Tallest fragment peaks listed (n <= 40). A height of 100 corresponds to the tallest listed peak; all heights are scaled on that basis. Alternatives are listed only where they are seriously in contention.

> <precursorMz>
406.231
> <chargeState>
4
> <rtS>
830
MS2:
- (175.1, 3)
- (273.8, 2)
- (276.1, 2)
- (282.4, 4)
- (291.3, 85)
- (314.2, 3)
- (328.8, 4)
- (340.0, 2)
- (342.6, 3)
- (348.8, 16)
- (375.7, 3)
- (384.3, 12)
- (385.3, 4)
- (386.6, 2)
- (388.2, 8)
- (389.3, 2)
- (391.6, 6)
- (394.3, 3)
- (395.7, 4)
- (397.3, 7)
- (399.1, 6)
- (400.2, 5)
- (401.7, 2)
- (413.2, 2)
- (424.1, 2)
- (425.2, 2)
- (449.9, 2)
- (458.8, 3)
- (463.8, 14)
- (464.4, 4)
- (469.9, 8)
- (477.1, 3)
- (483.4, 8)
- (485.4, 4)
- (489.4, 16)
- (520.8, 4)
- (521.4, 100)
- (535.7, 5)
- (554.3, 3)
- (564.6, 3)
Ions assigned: y1 (175.1) | y4++ (291.3) | y5++ (348.8) | b6++ (463.8) | b7++ (521.4) | b10+++ (483.4)
Peptide candidates:
1) (tmt)-RANILEDSYRR (0.99)
Molecular formula: C66[13C]4H117N22[15N]O21 | Calculated monoisotopic mass: 1620.8899 Da | Explained intensity: 61% | Bonds covered: 3 of 10 | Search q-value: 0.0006 | Organism: Mus musculus | Precursor neutral mass: 1620.895 Da | Residues whose order the peaks leave open: R1-E6, S8-R10

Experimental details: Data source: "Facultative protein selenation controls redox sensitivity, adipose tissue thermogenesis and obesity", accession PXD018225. Taxonomy: Mus musculus. The digest was prepared with trypsin. Instrument: LTQ Orbitrap Velos, CID. The fragment scans are low resolution (about ±0.5 m/z).